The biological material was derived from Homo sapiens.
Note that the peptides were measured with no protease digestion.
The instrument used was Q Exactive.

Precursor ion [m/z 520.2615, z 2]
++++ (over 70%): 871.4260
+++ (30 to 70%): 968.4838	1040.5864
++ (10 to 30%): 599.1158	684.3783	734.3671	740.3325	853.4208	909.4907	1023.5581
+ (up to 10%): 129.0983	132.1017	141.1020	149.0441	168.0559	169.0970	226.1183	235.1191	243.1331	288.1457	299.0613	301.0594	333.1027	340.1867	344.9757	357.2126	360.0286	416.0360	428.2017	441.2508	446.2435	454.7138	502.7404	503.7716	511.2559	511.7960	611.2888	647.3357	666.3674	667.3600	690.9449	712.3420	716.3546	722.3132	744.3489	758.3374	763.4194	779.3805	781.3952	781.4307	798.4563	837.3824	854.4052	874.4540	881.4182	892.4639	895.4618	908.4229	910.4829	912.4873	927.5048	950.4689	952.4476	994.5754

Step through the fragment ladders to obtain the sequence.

Neutral precursor mass: 1038.508 Da, from m/z 520.2615 at charge 2+.

From a start of water plus a proton (19.018), the y ions read from the C-terminal end:
y1 132.1017: +113.0839 = L/I
y? 647.3357: +515.2340 = a gap of unknown composition
y? 734.3671: +87.0314 = S
y? 871.4260: +137.0589 = H
y? 968.4838: +97.0578 = P
From: last y ion; to: whole peptide (MH+); difference: 71.03 = A

b ladder from the N-terminus, baseline proton = 1.007:
b2 169.0970: +168.0897 = maybe A + P; order not shown
b? 779.3805: +610.2835 = a gap of unknown composition
b? 908.4229: +129.0424 = E
Remaining mass between the last b ion and MH+ - H2O: 113.08 = L/I

Between the cleavages of b 779.3805 and y 647.3357, by the precursor mass: 386.19 = a gap of unknown composition

Putting the steps together: APHS{386.19}EL. This is not a full sequence. Each L may be isoleucine.

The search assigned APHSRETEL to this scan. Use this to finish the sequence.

RET weighs 386.191, for the gap of 386.19.
The whole peptide comes to 1038.509 Da, against 1038.508 measured.

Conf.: 0.99
Fragment matches: [(132.1017, "y1"), (647.3357, "y5"), (734.3671, "y6"), (871.4260, "y7"), (968.4838, "y8"), (169.0970, "b2"), (779.3805, "b7"), (908.4229, "b8"), (454.7138, "b8^2+"), (243.1331, "y2-H2O"), (716.3546, "y6-H2O"), (853.4208, "y7-H2O"), (854.4052, "y7-NH3"), (950.4689, "y8-H2O"), (288.1457, "b3-H2O"), (141.1020, "a2"), (511.2559, "precursor-H2O^2+"), (235.1191, "internal-PH")]
Likely also present: KPRQSSPQL/2 at m/z 520.80, with y3 357.2126, b6 684.3783, b7 781.4307, b8 909.4907, y8 912.4873